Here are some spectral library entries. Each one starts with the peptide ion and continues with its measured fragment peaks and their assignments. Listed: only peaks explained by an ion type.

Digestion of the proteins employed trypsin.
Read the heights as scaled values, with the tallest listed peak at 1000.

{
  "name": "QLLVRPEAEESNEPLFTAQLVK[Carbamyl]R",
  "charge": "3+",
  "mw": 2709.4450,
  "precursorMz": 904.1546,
  "peak_list": [[120.0810, 503, "Imm-F"], [175.1190, 781, "y1"], [183.1492, 955, "internal-PL-CO"], [202.0823, 202, "internal-SN"], [211.1441, 815, "internal-PL"], [214.1551, 623, "a2"], [224.1388, 176, "b2-H2O"], [242.1496, 417, "b2"], [331.1245, 168, "internal-ESN"], [346.2195, 307, "y2"], [355.2341, 259, "b3"], [358.2112, 229, "internal-PLF"], [445.2890, 370, "y3"], [558.3715, 359, "y4"], [574.3105, 232, "b10-H2O++"], [593.3771, 226, "b5-NH3"], [610.4048, 234, "b5"], [617.8254, 179, "b11-H2O++"], [674.8448, 194, "b12-H2O++"], [686.4313, 469, "y5"], [739.3698, 254, "b13-H2O++"], [739.8637, 363, "b13-NH3++"], [748.3704, 188, "b13++"], [757.4686, 627, "y6"], [841.4919, 318, "y7-NH3"], [858.5142, 931, "y7"], [890.5115, 182, "b8-NH3"], [988.5594, 296, "y8-NH3"], [1005.5838, 852, "y8"], [1019.5532, 271, "b9-NH3"], [1036.5822, 238, "b9"], [1118.6740, 206, "y9"], [1148.5900, 193, "b10-NH3"], [1165.6218, 301, "b10"], [1198.6956, 406, "y10-NH3"], [1215.7213, 1000, "y10"], [1252.6450, 260, "b11"], [1366.6986, 212, "b12"], [1467.7417, 506, "a13"], [1478.7175, 303, "b13-NH3"], [1495.7416, 880, "b13"]]
}
Est. probability: 0.90